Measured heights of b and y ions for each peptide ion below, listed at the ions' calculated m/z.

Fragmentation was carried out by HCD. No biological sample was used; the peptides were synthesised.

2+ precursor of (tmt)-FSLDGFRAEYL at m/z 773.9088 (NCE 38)
	mz:132.102 ab:400 = y(1)
	mz:295.165 ab:1400 = y(2)
	mz:377.239 ab:2600 = b(1)
	mz:464.271 ab:1899 = b(2)
	mz:526.790 ab:2500 = b(7)^2
	mz:562.309 ab:400 = b(8)^2
	mz:577.355 ab:1200 = b(3)
	mz:626.830 ab:3201 = b(9)^2
	mz:651.346 ab:200 = y(5)
	mz:692.382 ab:7798 = b(4)
	mz:708.361 ab:600 = b(10)^2
	mz:749.403 ab:2600 = b(5)
	mz:798.414 ab:300 = y(6)
	mz:855.436 ab:10000 = y(7)
	mz:896.472 ab:1200 = b(6)
	mz:970.463 ab:900 = y(8)
	mz:1083.547 ab:600 = y(9)
	mz:1170.579 ab:2300 = y(10)

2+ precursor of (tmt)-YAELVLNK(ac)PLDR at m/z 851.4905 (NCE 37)
	mz:175.119 ab:10000 = y(1)
	mz:393.234 ab:4800 = b(1)
	mz:464.271 ab:3301 = b(2)
	mz:500.283 ab:2600 = y(4)
	mz:593.313 ab:7202 = b(3)
	mz:670.388 ab:1400 = y(5)
	mz:706.397 ab:6001 = b(4)
	mz:784.431 ab:1200 = y(6)
	mz:805.466 ab:6099 = b(5)
	mz:897.515 ab:2600 = y(7)
	mz:918.550 ab:3201 = b(6)
	mz:996.584 ab:1700 = y(8)
	mz:1032.593 ab:1801 = b(7)
	mz:1109.668 ab:1899 = y(9)
	mz:1202.698 ab:900 = b(8)
	mz:1238.710 ab:1600 = y(10)
	mz:1309.747 ab:3000 = y(11)

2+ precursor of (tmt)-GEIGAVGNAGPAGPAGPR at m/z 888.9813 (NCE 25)
	mz:175.119 ab:600 = y(1)
	mz:272.172 ab:600 = y(2)
	mz:287.192 ab:1200 = b(1)
	mz:329.193 ab:1400 = y(3)
	mz:416.234 ab:8301 = b(2)
	mz:497.283 ab:1400 = y(5)
	mz:529.318 ab:7598 = b(3)
	mz:554.305 ab:2000 = y(6)
	mz:586.340 ab:2500 = b(4)
	mz:625.342 ab:400 = y(7)
	mz:657.377 ab:6001 = b(5)
	mz:681.368 ab:700 = y(16)^2
	mz:722.394 ab:2600 = y(8)
	mz:756.445 ab:8701 = b(6)
	mz:779.416 ab:3799 = y(9)
	mz:813.467 ab:1500 = b(7)
	mz:850.453 ab:2000 = y(10)
	mz:927.510 ab:2200 = b(8)
	mz:964.496 ab:1801 = y(11)
	mz:998.547 ab:3999 = b(9)
	mz:1021.517 ab:10000 = y(12)
	mz:1055.568 ab:2900 = b(10)
	mz:1120.586 ab:4199 = y(13)
	mz:1191.623 ab:1801 = y(14)
	mz:1223.658 ab:2000 = b(12)
	mz:1248.644 ab:7598 = y(15)
	mz:1280.680 ab:2000 = b(13)
	mz:1361.728 ab:4600 = y(16)
	mz:1448.770 ab:1300 = b(15)
	mz:1490.771 ab:600 = y(17)

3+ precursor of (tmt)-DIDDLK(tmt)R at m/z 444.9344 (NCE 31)
	mz:175.119 ab:2700 = y(1)
	mz:266.692 ab:200 = y(2)^2
	mz:323.234 ab:10000 = y(3)^2
	mz:345.197 ab:1100 = b(1)
	mz:380.748 ab:6802 = y(4)^2
	mz:458.281 ab:500 = b(2)
	mz:494.803 ab:2100 = y(6)^2
	mz:573.308 ab:3999 = b(3)
	mz:579.842 ab:2600 = b(6)^2
	mz:688.335 ab:6099 = b(4)
	mz:801.419 ab:100 = b(5)